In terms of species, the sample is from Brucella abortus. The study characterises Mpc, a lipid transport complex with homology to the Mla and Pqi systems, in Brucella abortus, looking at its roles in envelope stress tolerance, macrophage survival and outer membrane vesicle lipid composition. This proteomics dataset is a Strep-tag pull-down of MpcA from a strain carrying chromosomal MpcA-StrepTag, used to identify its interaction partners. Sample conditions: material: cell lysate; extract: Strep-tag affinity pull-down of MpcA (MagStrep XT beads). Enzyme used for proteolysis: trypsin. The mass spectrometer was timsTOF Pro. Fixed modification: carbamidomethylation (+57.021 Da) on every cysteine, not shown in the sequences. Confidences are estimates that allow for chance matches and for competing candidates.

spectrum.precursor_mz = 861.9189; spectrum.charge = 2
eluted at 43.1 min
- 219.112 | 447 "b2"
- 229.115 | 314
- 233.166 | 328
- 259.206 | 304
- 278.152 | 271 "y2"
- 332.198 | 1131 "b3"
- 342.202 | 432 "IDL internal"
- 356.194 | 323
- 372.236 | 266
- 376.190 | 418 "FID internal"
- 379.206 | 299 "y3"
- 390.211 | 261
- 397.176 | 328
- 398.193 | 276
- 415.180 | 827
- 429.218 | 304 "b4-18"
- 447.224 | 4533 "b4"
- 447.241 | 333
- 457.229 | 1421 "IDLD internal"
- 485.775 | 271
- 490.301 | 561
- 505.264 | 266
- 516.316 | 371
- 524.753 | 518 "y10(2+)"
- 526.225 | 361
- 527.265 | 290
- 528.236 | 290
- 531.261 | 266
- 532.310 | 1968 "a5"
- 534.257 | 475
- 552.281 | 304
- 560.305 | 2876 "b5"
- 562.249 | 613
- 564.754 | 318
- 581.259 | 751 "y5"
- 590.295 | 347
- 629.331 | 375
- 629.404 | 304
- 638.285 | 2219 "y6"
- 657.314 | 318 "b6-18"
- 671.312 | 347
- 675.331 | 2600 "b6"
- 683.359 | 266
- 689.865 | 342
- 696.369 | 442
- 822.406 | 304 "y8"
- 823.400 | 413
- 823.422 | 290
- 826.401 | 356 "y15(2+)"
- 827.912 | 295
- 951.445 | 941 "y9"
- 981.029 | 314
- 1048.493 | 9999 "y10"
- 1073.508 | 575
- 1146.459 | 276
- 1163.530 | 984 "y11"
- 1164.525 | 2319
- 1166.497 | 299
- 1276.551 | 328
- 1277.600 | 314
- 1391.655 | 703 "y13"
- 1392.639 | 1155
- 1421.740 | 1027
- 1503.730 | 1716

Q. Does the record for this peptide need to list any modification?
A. No modification to report.

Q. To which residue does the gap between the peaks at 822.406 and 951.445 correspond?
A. Spacing 129.039 -> glutamate (E), residue mass 129.043.

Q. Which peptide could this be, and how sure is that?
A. AFIDLDPEALGSDTMK
Reliability: 0.99